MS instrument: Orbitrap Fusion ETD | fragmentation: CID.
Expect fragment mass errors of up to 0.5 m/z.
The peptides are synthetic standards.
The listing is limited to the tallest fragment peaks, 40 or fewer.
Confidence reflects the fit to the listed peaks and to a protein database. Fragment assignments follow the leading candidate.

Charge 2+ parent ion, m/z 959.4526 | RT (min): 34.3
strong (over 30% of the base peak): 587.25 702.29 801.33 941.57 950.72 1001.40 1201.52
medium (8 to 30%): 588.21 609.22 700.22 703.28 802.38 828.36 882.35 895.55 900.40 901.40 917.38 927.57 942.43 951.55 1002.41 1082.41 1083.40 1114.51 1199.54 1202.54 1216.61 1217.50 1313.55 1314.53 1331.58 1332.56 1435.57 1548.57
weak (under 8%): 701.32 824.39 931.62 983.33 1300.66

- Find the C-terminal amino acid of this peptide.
  Arginine, written R.

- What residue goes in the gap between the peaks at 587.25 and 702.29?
  The match is aspartate (D): gap 115.04, residue mass 115.03.

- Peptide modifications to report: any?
  Yes, this peptide has carbamidomethylation on C6.

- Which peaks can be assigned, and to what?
  y5 at 587.25; y6 +D at 702.29; y7 +V at 801.33; y8 +V at 900.40; y9 +T at 1001.40; y10 +L at 1114.51; y11 +S at 1201.52; y12 +V at 1300.66; y17²⁺ at 895.55; b9 at 917.38; b12 +TVV at 1216.61; b13 +D at 1331.58; y8-H2O at 882.35; y9-H2O at 983.33; b7-NH3 at 700.22; b12-NH3 at 1199.54; b13-H2O at 1313.55; prec-H2O²⁺ at 950.72; y5+i at 588.21; b7-NH3+i at 701.32; y6+i at 703.28; y7+i at 802.38; y8+i at 901.40; y9+i at 1002.41; y11+i at 1202.54; b12+i at 1217.50; b13+i at 1332.56

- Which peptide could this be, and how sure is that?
  QGQGSC[+57.0215]VSLTVVDPEADR, 99%

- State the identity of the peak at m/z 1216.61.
  The identity of the m/z 1216.61 peak is b12: the first 12 residues (QGQGSCVSLTVV), charge 1+.

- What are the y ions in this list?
  y5, y6, y7, y8, y9, y10, y11, y12 and y17.

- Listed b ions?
  b9, b12 and b13.